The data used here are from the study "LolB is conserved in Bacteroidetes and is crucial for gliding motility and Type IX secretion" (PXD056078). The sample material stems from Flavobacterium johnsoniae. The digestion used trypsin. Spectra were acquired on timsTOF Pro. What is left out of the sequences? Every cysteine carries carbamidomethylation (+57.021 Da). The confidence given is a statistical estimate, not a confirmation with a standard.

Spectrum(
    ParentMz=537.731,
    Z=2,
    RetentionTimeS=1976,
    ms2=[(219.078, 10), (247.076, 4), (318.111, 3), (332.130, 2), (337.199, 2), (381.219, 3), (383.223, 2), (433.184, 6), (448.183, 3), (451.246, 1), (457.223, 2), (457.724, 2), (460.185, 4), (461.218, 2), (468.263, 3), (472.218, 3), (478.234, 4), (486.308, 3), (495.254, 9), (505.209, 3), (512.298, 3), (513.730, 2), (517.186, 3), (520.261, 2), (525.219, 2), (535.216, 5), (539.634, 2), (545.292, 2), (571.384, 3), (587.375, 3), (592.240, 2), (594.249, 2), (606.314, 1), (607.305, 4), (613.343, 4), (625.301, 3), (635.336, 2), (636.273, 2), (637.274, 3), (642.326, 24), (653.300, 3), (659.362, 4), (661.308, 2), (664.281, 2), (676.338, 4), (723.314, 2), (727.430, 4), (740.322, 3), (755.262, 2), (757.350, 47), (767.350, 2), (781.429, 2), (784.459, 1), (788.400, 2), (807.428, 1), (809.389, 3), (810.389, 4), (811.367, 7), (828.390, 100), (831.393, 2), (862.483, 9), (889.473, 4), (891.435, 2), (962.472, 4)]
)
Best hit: DMADFNSFK 0.99
Mods: none
Elemental formula: C47H67N11O16S
Monoisotopic mass: 1073.4488 Da
Share of listed intensity explained: 62%
Protein match: 4-hydroxythreonine-4-phosphate dehydrogenase (SAMN05444388_111148, A0A1M5TIW6)
Position in protein: 310-318
Taxon: Flavobacterium johnsoniae
Measured neutral mass: 1073.447 Da
Peak assignments: 828.39 is y7; 757.35 is y6; 642.33 is y5; 219.08 is a2; 495.25 is y4; 811.37 is y7-NH3; 247.08 is b2; 810.39 is y7-H2O; 478.23 is y4-NH3; 740.32 is y6-NH3; 318.11 is b3; 625.30 is y5-NH3; 448.18 is internal ADFN; 381.22 is y3